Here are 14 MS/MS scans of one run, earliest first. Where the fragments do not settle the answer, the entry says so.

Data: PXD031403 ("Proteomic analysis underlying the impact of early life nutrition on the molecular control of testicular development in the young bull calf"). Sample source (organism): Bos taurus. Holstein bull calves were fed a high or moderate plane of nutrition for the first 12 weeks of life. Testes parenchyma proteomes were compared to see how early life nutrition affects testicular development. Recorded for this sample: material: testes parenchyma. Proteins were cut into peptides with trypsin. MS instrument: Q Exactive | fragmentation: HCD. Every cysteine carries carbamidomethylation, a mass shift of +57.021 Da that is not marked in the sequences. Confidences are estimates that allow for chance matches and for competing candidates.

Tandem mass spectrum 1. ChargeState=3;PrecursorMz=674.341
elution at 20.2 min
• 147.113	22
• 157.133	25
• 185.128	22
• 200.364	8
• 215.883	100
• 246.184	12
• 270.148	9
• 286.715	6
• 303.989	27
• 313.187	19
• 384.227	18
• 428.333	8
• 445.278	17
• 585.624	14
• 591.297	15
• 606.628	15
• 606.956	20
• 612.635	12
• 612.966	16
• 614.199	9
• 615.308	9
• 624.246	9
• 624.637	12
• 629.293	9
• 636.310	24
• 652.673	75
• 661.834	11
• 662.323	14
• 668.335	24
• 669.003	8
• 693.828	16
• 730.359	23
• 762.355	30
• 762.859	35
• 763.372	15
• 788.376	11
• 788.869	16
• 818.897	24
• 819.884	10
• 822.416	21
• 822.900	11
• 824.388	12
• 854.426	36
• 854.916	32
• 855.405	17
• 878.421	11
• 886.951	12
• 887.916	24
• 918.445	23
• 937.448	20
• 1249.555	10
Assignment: LAQALHEM(+15.99)REQHDAQVK picked at isotope +1
Reliability: very strong, 98%
Modified residues: oxidation on M8 | Backbone bonds with an ion: 11 of 16 | Species: Bos taurus | Neutral mass: 2020.001 Da (M+1 peak) | Residues whose order the peaks leave open: M8-Q11, H12-D13, A14-Q15
Identified fragments: 147.113: y1, 157.133: a2, 185.128: b2, 246.184: y2, 313.187: b3, 384.227: b4, 445.278: y4, 612.635: y15+++, 612.966: y15+++ isotope, 629.293: y10++, 636.310: y16+++, 652.673: parent-CH4SO+++, 662.323: b11++, 668.335: parent-NH3+++, 693.828: y11++, 730.359: y12-CH4SO++, 762.355: y12++, 762.859: y12++ isotope, 788.376: b13++, 818.897: y13++, 822.416: y14-CH4SO++, 854.426: y14++, 887.916: b15++, 918.445: y15++, 937.448: b16++

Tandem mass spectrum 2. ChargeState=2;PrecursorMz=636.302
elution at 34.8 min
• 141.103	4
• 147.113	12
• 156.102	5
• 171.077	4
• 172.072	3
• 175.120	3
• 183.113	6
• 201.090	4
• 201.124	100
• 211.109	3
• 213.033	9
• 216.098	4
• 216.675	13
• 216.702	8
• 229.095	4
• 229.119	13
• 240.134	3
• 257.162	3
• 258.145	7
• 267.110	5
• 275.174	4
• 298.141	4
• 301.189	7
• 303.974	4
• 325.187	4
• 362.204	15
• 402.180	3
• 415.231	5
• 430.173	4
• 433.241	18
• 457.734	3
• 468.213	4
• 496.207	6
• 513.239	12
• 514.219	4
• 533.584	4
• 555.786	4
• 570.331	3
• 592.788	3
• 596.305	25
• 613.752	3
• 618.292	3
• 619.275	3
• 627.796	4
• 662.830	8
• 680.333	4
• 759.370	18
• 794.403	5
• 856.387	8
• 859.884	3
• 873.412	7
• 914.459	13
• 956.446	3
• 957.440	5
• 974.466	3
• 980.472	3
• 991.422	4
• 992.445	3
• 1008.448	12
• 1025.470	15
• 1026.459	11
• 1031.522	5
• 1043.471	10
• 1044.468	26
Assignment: DIS(-18.01)TNYYASQK
Reliability: weak, 60%
Next best: DIST(-18.01)NYYASQK, very weak, 25%
Same sequence; the site is what is uncertain.
Species: Bos taurus | Neutral mass: 1270.589 Da
Identified fragments, assuming the first: 147.113: y1, 171.077: int S(-18.01)T, 183.113: int IS(-18.01), 201.124: a2, 211.109: b2-H2O, 216.098: int TN, 229.119: b2, 257.162: y2-H2O, 258.145: y2-NH3, 275.174: y2, 298.141: b3, 362.204: y3, 415.231: y4-H2O, 433.241: y4, 496.207: b5-NH3, 596.305: y5, 759.370: y6, 856.387: y7-NH3, 873.412: y7, 956.446: y8-H2O, 957.440: y8-NH3, 974.466: y8, 1025.470: y9-H2O, 1026.459: y9-NH3

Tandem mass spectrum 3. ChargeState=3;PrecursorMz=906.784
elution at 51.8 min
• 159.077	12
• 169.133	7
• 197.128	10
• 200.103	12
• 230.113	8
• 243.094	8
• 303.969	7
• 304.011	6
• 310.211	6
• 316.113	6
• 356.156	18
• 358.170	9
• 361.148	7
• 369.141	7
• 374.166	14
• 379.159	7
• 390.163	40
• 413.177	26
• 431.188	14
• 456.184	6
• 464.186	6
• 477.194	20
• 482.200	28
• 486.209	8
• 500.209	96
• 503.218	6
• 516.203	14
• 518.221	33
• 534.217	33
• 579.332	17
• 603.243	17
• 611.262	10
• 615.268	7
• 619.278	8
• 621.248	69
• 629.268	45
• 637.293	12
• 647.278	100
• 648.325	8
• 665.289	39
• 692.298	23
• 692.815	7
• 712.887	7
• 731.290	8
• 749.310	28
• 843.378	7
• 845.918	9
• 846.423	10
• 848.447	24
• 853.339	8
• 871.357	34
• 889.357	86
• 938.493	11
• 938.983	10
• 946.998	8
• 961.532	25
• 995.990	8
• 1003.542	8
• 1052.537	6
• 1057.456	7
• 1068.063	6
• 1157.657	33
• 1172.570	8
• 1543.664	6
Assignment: SAAQQELDGKPAS(+79.97)PTPVIVTSQTANK
Reliability: strong, 90%
Modified residues: phosphorylation on S13 | Backbone bonds with an ion: 11 of 25 | Species: Bos taurus | Neutral mass: 2717.330 Da | Residues whose order the peaks leave open: S1-A2, Q5-E6, G9-K10, P11-T15, P16-V17, V19-T20, S21-K26
Identified fragments: 159.077: b2, 230.113: b3, 358.170: b4, 579.332: y11++, 615.268: b6, 648.325: y6, 712.887: y14-H3PO4++, 843.378: b8, 845.918: y16++, 846.423: y16++ isotope, 848.447: y8, 938.493: y18++, 946.998: y19-H3PO4++, 961.532: y9, 995.990: y19++, 1003.542: y20-H3PO4++, 1052.537: y20++, 1068.063: y21-H3PO4++, 1157.657: y11, 1172.570: y22-NH3++, 1543.664: b15-H2O

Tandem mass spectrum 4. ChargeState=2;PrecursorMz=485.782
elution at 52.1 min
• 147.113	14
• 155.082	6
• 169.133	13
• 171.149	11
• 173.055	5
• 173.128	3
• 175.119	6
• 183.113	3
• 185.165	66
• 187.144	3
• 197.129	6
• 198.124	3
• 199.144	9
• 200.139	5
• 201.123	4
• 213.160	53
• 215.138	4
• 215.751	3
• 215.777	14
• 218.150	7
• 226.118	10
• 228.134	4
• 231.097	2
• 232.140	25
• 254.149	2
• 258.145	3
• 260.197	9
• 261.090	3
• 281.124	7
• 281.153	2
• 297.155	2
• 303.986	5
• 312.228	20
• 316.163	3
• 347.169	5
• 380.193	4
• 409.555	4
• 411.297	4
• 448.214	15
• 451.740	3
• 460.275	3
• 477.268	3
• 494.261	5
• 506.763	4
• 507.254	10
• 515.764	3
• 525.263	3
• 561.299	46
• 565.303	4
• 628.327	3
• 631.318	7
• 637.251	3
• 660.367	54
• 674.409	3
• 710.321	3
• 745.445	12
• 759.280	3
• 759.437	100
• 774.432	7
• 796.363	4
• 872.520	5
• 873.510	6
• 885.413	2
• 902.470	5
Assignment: PQATIAEIK
Reliability: moderate, 80%
Neutral mass: 969.549 Da
Identified fragments: 147.113: y1, 198.124: a2, 226.118: b2, 260.197: y2, 297.155: b3, 380.193: b4-H2O, 460.275: y4, 477.268: parent-NH3++, 494.261: b5-NH3, 565.303: b6-NH3, 674.409: y6, 745.445: y7, 873.510: y8

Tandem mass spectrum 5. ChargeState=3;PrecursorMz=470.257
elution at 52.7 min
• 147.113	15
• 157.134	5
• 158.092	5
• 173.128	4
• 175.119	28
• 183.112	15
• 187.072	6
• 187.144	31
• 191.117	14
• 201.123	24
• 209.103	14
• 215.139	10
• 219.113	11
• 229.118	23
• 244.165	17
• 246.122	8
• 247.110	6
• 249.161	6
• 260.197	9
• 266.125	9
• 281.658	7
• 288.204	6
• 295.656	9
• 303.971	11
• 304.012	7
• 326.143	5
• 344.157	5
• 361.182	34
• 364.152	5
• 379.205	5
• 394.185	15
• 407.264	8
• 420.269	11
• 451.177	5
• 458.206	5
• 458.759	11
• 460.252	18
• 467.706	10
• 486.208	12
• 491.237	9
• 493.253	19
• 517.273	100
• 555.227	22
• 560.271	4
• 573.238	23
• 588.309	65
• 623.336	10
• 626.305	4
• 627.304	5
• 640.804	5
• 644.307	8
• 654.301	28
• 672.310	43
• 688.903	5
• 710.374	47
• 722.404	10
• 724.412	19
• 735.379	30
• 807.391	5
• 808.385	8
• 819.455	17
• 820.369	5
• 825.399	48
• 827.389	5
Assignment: GAHGAVPPAYEVLK
Reliability: moderate, 80%
Neutral mass: 1407.749 Da
Identified fragments: 147.113: y1, 260.197: y2, 266.125: b3, 295.656: b7++, 394.185: b5, 458.759: y8++, 493.253: b6, 722.404: y6, 819.455: y7

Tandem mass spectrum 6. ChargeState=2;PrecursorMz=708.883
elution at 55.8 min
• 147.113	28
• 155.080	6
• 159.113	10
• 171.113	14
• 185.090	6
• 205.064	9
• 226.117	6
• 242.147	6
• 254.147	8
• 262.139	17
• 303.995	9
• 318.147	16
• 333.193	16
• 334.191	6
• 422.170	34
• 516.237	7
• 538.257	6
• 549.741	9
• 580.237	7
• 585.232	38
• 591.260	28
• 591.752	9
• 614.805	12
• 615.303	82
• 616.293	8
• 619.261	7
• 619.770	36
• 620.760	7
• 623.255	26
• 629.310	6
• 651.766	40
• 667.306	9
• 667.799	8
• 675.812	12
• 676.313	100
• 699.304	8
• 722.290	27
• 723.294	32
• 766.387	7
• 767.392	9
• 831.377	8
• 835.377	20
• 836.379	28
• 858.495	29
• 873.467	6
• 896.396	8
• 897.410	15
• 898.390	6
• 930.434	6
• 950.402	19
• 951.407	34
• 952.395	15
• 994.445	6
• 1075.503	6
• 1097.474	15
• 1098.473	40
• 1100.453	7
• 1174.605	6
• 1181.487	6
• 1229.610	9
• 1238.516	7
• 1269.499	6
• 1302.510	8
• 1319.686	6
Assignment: no confident match
Neutral mass: 1415.751 Da

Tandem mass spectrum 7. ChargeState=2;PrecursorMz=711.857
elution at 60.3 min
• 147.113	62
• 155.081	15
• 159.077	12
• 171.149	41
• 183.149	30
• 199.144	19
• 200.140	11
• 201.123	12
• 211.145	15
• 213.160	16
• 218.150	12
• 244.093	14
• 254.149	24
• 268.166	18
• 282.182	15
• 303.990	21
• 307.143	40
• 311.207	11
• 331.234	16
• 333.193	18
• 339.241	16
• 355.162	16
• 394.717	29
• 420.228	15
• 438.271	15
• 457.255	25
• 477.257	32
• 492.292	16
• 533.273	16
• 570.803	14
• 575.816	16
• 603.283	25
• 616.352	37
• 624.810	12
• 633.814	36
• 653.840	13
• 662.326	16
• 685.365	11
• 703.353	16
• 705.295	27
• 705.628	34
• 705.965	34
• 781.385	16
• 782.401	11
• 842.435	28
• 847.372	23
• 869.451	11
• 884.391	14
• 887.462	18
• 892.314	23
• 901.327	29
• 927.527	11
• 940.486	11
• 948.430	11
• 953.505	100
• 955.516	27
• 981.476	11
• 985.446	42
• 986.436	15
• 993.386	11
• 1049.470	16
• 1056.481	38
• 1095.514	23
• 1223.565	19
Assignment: VGPLATTS(+79.97)PVLCK
Reliability: very strong, 99%
Modified residues: phosphorylation on S8 | Backbone bonds with an ion: 10 of 12 | Species: Bos taurus | Neutral mass: 1421.699 Da | Residues whose order the peaks leave open: T7-S8, P9-V10
Identified fragments: 147.113: y1, 254.149: b3, 268.166: int GPL, 282.182: int PLA, 307.143: y2, 420.228: y3, 438.271: b5, 616.352: y5, 624.810: y11-H2O++, 633.814: y11++, 662.326: y12++, 685.365: y6-H3PO4, 703.353: parent-NH3++, 884.391: y7, 887.462: y8-H3PO4, 985.446: y8, 1056.481: y9

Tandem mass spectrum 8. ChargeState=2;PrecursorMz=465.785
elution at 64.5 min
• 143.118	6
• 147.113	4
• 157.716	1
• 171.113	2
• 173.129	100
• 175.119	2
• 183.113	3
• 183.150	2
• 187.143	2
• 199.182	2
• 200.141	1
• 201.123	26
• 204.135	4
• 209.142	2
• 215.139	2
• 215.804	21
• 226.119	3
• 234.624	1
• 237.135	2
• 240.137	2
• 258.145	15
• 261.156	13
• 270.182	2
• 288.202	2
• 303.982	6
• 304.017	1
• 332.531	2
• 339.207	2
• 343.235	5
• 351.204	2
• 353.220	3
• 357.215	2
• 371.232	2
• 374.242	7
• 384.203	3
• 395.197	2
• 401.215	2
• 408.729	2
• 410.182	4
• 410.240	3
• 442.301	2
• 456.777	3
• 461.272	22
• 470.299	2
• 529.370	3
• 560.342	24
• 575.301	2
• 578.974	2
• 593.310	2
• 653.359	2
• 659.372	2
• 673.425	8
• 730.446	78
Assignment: SLGLVSLGGK
Reliability: very strong, 99%
Modified residues: none | Backbone bonds with an ion: 8 of 9 | Species: Bos taurus | Neutral mass: 929.555 Da | Residues whose order the peaks leave open: S1-L2
Identified fragments: 143.118: int LG-CO, 147.113: y1, 171.113: int LG, 173.129: a2, 183.113: b2-H2O, 201.123: b2, 204.135: y2, 240.137: b3-H2O, 258.145: b3, 261.156: y3, 270.182: int GLV, 343.235: a4, 353.220: b4-H2O, 357.215: y4-NH3, 371.232: b4, 374.242: y4, 442.301: a5, 456.777: parent-H2O++, 461.272: y5, 470.299: b5, 560.342: y6, 673.425: y7, 730.446: y8

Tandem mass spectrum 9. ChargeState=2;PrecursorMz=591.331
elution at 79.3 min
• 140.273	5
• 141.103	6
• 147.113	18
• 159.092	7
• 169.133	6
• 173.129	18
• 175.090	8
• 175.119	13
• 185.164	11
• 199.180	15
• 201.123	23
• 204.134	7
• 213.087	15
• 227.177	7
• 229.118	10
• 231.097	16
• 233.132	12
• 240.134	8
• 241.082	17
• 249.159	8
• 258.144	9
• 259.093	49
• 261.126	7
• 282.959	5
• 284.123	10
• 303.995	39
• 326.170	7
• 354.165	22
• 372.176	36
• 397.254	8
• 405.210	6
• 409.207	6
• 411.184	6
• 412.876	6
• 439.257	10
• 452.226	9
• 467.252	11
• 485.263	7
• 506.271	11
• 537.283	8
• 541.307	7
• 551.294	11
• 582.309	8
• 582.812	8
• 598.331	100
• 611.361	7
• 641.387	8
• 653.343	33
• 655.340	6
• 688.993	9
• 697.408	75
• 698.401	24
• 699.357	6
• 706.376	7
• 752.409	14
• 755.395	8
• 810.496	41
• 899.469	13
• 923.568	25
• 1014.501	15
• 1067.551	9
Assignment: EELLVGGSHLK
Reliability: very strong, 99%
Modified residues: none | Backbone bonds with an ion: 7 of 10 | Species: Bos taurus | Neutral mass: 1180.647 Da | Residues whose order the peaks leave open: G7-S8, H9-L10
Identified fragments: 147.113: y1, 199.180: int LL-CO, 227.177: int LL, 231.097: a2, 241.082: b2-H2O, 259.093: b2, 354.165: b3-H2O, 372.176: b3, 397.254: y3, 467.252: b4-H2O, 485.263: b4, 541.307: y5, 582.812: parent-NH3++, 598.331: y6, 697.408: y7, 810.496: y8, 923.568: y9

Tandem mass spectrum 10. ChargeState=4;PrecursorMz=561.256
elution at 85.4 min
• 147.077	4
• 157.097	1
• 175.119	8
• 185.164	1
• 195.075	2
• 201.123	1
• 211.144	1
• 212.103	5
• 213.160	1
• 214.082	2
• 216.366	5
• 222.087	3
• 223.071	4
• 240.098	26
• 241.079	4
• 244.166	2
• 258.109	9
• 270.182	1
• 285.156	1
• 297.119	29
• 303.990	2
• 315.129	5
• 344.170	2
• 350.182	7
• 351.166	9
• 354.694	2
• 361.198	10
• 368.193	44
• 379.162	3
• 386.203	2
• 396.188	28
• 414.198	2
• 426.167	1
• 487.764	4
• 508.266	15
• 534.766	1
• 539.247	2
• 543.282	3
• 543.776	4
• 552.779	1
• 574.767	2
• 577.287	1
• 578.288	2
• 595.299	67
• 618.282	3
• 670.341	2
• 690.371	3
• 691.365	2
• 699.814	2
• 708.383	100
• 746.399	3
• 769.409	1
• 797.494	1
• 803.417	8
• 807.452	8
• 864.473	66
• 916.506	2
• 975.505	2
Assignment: YFDFLSAYSAVN(+0.98)QGHCHPK
Reliability: weak, 45%
Next best: YFDFLSAYSAVNQ(+0.98)GHCHPK, very weak, 20%
Same sequence; the site is what is uncertain.
Neutral mass: 2240.995 Da
Identified fragments, assuming the first: 244.166: y2, 426.167: b3, 539.247: y9++, 574.767: y10++, 618.282: y11++, 699.814: y12++

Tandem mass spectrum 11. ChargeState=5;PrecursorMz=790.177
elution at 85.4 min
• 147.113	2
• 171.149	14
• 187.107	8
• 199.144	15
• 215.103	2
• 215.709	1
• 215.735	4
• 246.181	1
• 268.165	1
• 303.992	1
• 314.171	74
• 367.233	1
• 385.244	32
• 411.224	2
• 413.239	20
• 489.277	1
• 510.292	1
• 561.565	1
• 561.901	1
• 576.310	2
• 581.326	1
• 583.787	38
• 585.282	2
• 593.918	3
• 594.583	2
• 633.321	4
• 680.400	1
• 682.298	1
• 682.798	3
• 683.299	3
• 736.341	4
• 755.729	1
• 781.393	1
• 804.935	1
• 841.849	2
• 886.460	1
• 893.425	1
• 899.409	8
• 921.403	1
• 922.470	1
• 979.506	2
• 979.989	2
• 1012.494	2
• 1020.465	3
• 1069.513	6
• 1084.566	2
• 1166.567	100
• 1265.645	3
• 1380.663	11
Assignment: CSDAAGYPHATHDLEGPPLDAYSIQGQ(+0.98)HTISPLDLAK
Reliability: very weak, 25%
Next best: CSDAAGYPHATHDLEGPPLDAYSIQ(+0.98)GQHTISPLDLAK, very weak, 25%
Same sequence; the site is what is uncertain.
Neutral mass: 3945.849 Da
Identified fragments, assuming the first: 147.113: y1, 561.565: b16+++, 561.901: b16+++ isotope, 593.918: b17+++, 755.729: y21+++, 804.935: y15++, 841.849: b16++, 886.460: y16++, 979.506: y18++, 1084.566: y20++

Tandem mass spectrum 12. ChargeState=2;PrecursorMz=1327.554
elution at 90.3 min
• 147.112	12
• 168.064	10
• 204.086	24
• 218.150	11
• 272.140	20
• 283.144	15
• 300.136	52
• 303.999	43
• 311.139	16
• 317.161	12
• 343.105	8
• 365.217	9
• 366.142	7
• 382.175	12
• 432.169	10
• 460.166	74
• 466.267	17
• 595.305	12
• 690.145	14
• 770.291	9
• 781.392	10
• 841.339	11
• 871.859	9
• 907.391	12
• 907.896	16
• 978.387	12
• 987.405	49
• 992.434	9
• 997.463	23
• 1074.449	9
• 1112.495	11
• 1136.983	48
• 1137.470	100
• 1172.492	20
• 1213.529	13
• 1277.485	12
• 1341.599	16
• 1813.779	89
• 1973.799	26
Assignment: FYAP(+15.99)WCPSCQQTDSEWETFAK
Reliability: weak, 50%
Next best: FYAPW(+15.99)CPSCQQTDSEWETFAK, very weak, 20%
Same sequence; the site is what is uncertain.
Neutral mass: 2653.093 Da
Identified fragments, assuming the first: 147.112: y1, 218.150: y2, 272.140: int P(+15.99)W-CO, 283.144: a2, 300.136: int P(+15.99)W, 311.139: b2, 365.217: y3, 382.175: b3, 460.166: int P(+15.99)WC, 466.267: y4, 595.305: y5, 781.392: y6, 841.339: b6, 907.391: y15++, 907.896: y15++ isotope, 978.387: y16-H2O++, 987.405: y16++, 997.463: y8, 1112.495: y9, 1136.983: y18++, 1172.492: y19++, 1213.529: y10, 1341.599: y11, 1813.779: y15, 1973.799: y16

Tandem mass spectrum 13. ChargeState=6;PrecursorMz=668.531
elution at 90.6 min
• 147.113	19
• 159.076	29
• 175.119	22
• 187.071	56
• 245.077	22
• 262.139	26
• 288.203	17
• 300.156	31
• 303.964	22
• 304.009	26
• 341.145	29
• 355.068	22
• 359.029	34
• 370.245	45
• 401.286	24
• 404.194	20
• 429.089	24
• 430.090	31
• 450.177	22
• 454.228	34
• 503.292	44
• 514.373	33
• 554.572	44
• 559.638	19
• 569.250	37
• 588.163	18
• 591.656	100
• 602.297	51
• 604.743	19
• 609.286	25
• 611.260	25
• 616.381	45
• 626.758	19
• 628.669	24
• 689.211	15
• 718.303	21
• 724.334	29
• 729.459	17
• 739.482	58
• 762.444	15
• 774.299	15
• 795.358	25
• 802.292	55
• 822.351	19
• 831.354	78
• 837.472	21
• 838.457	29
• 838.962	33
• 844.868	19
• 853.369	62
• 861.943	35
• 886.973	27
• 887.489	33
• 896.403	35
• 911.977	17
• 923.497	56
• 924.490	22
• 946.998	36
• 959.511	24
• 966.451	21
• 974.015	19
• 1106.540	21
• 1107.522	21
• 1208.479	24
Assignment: VLLEAHVPLPHGTDNEVAVLQPPLVQLHEGNPYPRR picked at isotope +1
Reliability: weak, 60%
Neutral mass: 4005.142 Da (M+1 peak)
Identified fragments: 175.119: y1, 591.656: y15+++, 762.444: b7, 838.457: y14++, 838.962: y14++ isotope, 861.943: b16++, 886.973: y15++, 946.998: b18++

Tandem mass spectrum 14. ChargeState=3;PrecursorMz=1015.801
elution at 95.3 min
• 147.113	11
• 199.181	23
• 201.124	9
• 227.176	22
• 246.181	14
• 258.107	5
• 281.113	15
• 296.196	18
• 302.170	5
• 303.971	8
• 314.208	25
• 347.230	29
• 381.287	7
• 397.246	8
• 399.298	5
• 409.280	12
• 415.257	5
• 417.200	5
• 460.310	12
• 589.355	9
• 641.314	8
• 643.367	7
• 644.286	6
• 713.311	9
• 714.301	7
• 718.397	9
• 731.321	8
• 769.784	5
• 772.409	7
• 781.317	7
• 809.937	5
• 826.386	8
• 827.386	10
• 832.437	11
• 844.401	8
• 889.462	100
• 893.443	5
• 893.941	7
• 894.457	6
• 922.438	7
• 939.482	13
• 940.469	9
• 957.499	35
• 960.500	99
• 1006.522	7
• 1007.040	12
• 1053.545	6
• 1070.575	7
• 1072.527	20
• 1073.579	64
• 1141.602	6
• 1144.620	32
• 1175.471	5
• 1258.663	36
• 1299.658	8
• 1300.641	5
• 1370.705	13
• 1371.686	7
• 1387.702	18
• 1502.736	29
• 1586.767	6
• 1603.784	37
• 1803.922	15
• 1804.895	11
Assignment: ENTEKDEDDVEQELANIDPTWIESPK picked at isotope +1
Reliability: strong, 85%
Modified residues: none | Backbone bonds with an ion: 7 of 25 | Species: Bos taurus | Neutral mass: 3044.381 Da (M+1 peak) | Residues whose order the peaks leave open: E1-V10, E11-E13, N16-I17, P19-P25
Identified fragments: 147.113: y1, 781.317: b13++, 939.482: y8-H2O, 940.469: y8-NH3, 957.499: y8, 1072.527: y9, 1175.471: b10, 1299.658: y11, 1370.705: y12